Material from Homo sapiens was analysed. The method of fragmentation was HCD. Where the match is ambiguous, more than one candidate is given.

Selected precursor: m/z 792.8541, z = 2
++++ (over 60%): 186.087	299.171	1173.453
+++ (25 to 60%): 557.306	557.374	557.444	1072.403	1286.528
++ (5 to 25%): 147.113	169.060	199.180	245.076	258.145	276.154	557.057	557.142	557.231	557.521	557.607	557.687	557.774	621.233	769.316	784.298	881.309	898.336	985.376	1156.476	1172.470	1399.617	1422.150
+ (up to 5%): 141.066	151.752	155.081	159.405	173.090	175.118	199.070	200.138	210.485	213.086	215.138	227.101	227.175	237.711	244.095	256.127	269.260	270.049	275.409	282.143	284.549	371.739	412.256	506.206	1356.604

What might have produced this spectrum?
GQLLTSSNYDDDEK
Probability correct: 0.99
Runners-up: none close

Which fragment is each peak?
1173.453 y10, 186.087 b2, 299.171 b3, 1072.403 y9, 1286.528 y11, 1399.617 y12, 985.376 y8, 169.060 b2-NH3, 199.180 int(LL-CO), 276.154 y2, 898.336 y7, 621.233 y5, 784.298 y6, 245.076 int(DE), 881.309 y7-NH3, 147.113 y1, 258.145 y2-H2O, 506.206 y4, 227.175 int(LL), 412.256 b4, 215.138 int(LT), 282.143 b3-NH3

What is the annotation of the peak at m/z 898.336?
m/z 898.336 is y7: the last 7 residues (NYDDDEK), charge 1+.

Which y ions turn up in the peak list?
y1, y2, y4, y5, y6, y7, y8, y9, y10, y11 and y12.